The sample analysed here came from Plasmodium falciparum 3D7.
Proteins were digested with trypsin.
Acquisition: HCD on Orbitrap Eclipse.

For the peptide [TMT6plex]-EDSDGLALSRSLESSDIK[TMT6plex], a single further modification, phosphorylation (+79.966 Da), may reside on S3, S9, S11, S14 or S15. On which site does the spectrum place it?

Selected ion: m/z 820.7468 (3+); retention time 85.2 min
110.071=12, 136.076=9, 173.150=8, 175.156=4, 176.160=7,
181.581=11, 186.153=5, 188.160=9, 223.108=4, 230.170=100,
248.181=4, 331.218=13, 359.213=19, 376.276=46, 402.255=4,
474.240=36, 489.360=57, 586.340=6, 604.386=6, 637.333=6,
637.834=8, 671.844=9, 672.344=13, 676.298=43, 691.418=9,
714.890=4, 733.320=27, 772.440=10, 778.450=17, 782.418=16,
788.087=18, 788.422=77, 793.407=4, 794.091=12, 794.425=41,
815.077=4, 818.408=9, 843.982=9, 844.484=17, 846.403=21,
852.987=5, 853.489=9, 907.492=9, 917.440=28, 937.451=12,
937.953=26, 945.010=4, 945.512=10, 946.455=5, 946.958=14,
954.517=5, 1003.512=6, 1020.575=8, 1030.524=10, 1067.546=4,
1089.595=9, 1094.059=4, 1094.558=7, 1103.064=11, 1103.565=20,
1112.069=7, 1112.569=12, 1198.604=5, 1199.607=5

When tested against b10^2 at 637.333 and y9^2 at 672.344, the placement at S11 holds and the placement at S9 does not. When tested against y5 at 778.450, y6 at 907.492 and y7 at 1020.575, the placement at S11 holds and the placement at S14 does not. The signal assigned to y4 at 691.418, y5 at 778.450 and y6 at 907.492 is compatible with S11 and not with S15. The site is S11: [TMT6plex]-EDSDGLALSRS[Phospho]LESSDIK[TMT6plex].

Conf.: 0.95
Fragment annotation: 230.170 [whole tag] | 331.218 [a1] | 359.213 [b1] | 376.276 [y1] | 474.240 [b2] | 489.360 [y2] | 604.386 [y3] | 637.333 [b10^2] | 637.834 [b10^2+i] | 671.844 [b11-H3PO4^2] | 672.344 [y9^2] | 676.298 [b4] | 691.418 [y4] | 733.320 [b5] | 778.450 [y5] | 788.087 [precursor-H3PO4^3] | 815.077 [precursor-NH3^3] | 818.408 [a6] | 843.982 [y14-H3PO4^2] | 844.484 [y14-H3PO4^2+i] | 846.403 [b6] | 907.492 [y6] | 917.440 [b7] | 937.451 [b16-H3PO4^2] | 937.953 [b16-H3PO4^2+i] | 945.010 [y16-H3PO4^2] | 1020.575 [y7] | 1030.524 [b8] | 1089.595 [y8-H3PO4]